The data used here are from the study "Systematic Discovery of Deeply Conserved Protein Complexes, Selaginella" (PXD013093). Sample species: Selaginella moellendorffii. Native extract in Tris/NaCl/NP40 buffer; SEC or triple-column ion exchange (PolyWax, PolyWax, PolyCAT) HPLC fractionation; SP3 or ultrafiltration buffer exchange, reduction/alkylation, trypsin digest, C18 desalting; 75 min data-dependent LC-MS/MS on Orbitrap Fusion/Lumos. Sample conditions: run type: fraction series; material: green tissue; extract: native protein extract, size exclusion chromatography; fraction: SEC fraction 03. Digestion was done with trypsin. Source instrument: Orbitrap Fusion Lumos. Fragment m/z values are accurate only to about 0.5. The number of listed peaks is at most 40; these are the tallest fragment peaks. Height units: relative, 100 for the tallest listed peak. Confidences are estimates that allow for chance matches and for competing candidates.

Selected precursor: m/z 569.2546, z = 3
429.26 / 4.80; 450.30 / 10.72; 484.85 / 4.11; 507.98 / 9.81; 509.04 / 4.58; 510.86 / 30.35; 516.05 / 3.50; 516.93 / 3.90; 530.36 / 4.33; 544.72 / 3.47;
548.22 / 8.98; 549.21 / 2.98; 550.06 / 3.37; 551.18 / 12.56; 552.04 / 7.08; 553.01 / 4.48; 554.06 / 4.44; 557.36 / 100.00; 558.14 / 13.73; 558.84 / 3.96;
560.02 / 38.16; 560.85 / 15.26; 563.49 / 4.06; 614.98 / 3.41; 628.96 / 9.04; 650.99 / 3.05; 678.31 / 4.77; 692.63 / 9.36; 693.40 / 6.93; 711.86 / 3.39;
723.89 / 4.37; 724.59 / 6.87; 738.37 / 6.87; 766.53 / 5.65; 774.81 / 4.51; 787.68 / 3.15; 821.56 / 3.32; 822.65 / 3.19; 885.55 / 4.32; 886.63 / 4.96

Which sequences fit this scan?
1) SSRDEYFEELQM[Oxidation]R [almost certain]

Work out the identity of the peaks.
b5-H2O or y8-H2O^2+ 557.36 | y3 450.30 | b8^2+ 507.98 | y5 or b11^2+ 692.63 | b10^2+ 628.96 | b6 738.37 | b4-NH3 429.26 | b7 885.55 | y7^2+ 484.85 | y6 821.56

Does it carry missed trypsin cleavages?
Yes, 1: after R3.

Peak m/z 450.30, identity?
You are looking at y3 at m/z 450.30, which corresponds to the last 3 residues (QMR), charge 1+.

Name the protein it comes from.
AIG1-type G domain-containing protein (SELMODRAFT_182672, D8SU20), residues 521 to 533 (not unique: other genes encoding it, 1).